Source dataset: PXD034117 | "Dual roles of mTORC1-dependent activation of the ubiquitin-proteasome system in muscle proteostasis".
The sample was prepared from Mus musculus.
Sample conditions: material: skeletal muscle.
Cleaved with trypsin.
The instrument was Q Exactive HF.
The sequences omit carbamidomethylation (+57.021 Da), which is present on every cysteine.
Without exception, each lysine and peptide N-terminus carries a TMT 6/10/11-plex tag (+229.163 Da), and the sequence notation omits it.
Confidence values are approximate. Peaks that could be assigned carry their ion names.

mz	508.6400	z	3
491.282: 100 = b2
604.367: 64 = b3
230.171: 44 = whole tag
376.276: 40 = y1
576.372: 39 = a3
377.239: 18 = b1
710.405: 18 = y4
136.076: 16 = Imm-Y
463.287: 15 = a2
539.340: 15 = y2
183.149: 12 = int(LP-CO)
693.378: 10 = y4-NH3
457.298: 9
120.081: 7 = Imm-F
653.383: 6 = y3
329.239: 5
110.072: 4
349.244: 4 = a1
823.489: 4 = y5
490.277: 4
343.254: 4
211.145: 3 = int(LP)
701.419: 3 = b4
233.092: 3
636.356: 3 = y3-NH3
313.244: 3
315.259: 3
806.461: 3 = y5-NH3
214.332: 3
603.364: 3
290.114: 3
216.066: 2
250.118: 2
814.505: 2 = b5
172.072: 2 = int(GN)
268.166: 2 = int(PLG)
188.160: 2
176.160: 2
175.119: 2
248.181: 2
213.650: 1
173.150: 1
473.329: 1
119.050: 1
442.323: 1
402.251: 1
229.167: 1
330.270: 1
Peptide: FNLPLGNYK (prob. 0.99)
Modifications: only the fixed ones
Monoisotopic mass: 1522.8913 Da
Share of listed intensity explained: 87%
Bond coverage: 8 of 8
Protein's organism: Mus musculus
Observed mass: 1522.898 Da
Order not shown by the fragments: none